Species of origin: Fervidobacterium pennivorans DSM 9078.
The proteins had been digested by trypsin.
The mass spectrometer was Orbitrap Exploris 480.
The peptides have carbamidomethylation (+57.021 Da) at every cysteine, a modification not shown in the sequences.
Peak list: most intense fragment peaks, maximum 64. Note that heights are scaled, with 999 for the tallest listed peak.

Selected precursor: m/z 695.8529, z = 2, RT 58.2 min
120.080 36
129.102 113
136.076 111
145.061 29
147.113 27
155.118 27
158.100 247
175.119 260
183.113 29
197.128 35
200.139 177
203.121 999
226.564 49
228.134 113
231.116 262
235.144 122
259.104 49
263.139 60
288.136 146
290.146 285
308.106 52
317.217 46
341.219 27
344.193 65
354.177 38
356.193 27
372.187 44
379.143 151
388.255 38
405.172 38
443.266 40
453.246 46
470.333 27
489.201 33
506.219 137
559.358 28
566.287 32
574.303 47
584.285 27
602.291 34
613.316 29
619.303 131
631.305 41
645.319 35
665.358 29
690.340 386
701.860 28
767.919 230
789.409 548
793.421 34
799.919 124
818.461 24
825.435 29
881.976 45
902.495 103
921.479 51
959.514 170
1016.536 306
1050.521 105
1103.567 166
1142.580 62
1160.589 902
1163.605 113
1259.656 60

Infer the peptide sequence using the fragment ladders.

The precursor's neutral mass is 1389.691 Da, given m/z 695.8529 and charge 2+.

The y series is read from the C-terminus and starts from water plus a proton (19.018):
y1 175.119: +156.101 = R
y2 290.146: +115.027 = D
y3 405.172: +115.026 = D
y4 506.219: +101.047 = T
y5 619.303: +113.084 = L/I
y6 690.340: +71.037 = A
y7 789.409: +99.069 = V
y8 902.495: +113.086 = L/I
y9 959.514: +57.019 = G
y10 1016.536: +57.022 = G
y11 1103.567: +87.031 = S
y12 1160.589: +57.022 = G
y13 1259.656: +99.067 = V
Taking the last y ion from MH+ leaves 131.04 = M

Stepping through the b ions from the N-terminus, beginning from a proton (1.007):
b2 231.116: +230.109 = possibly E + T, or M + V
b3 288.136: +57.020 = G
b? 602.291: +314.155 = possibly K + W, or Q + W

Record: peptide MVGSGGIVAITDDR, matched; mass 1389.692 Da, calculated. Note that the steps do not separate L from I.

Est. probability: 99%
Peak annotations:
145.06: GS internal
175.12: y1+
203.12: a2+
228.13: GGI internal
231.12: b2+
259.10: GSGG internal
288.14: b3+
290.15: y2+
341.22: GIVA internal
405.17: y3+
506.22: y4+
574.30: a7+
584.29: b7-H2O+
602.29: b7+
619.30: y5+
690.34: y6+
789.41: y7+
902.50: y8+
959.51: y9+
1016.54: y10+
1103.57: y11+
1142.58: y12-H2O+
1160.59: y12+
1259.66: y13+